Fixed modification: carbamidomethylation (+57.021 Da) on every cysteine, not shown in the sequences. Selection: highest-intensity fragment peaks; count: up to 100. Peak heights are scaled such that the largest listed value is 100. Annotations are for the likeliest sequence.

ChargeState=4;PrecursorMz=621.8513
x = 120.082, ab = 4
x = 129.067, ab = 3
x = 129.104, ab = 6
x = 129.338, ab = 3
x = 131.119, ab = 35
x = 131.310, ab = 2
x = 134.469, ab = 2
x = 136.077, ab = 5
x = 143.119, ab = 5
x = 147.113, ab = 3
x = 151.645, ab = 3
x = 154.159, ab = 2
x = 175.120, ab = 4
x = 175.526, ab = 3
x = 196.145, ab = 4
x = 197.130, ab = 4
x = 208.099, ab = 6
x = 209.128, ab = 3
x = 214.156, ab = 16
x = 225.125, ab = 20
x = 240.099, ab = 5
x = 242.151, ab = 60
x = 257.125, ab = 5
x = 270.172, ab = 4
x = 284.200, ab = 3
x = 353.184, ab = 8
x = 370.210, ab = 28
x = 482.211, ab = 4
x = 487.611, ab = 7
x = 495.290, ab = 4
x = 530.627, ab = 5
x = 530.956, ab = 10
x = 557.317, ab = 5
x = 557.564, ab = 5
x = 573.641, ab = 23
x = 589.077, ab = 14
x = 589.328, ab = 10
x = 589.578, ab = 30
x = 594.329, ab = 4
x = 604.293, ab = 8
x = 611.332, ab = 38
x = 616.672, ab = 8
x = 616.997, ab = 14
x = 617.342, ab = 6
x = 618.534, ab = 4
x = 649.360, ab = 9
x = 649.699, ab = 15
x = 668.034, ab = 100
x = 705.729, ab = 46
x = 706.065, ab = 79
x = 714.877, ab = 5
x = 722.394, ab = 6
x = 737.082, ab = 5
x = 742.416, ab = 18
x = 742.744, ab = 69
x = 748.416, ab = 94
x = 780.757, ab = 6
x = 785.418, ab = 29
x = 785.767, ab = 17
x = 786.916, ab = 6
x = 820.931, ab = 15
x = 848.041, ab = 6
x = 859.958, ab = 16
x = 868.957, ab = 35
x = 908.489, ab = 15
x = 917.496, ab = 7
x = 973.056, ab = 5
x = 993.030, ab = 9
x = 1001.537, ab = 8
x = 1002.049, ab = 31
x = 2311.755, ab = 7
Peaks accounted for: 175.120 [y1 +R], 487.611 [y12(3+)], 530.627 [y13(3+) +E], 859.958 [y14(2+) +E], 573.641 [y14(3+)], 611.332 [y15(3+) +L], 1001.537 [y17(2+) +GL], 668.034 [y17(3+)], 705.729 [y18(3+) +L], 748.416 [y19(3+) +Q], 242.151 [b2 +LQ], 370.210 [b3 +Q], 737.082 [b19(3+)], 917.496 [y8-NH3], 722.394 [y12-NH3(2+)], 786.916 [y13-NH3(2+)], 993.030 [y17-NH3(2+)], 225.125 [b2-NH3], 353.184 [b3-NH3], 214.156 [a2], 617.342 [precursor-H2O(4+)], 257.125 [int(QQ)], 284.200 [int(LGL)], 120.082 [F immonium], 706.065 [y18(3+) M+1]
Likeliest peptide: LQQLGLLEEEQLRGLGFRQTR
Confidence: high, 90%
Other possibilities: nothing close
Chemical formula: C108H182N34O33 | Theoretical neutral mass: 2483.3609 Da | Error: +6.1 ppm | Intensity explained: 55% | From protein: CD209 antigen (CD209, Q9NNX6) | Location: 9-29 | Taxon: Homo sapiens | Precursor neutral mass: 2483.376 Da | Order taken from the database: L1-Q2, G5-L6, E10-Q19

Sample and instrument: Organism of origin: Homo sapiens. enzyme=trypsin. Fragmentation type: HCD.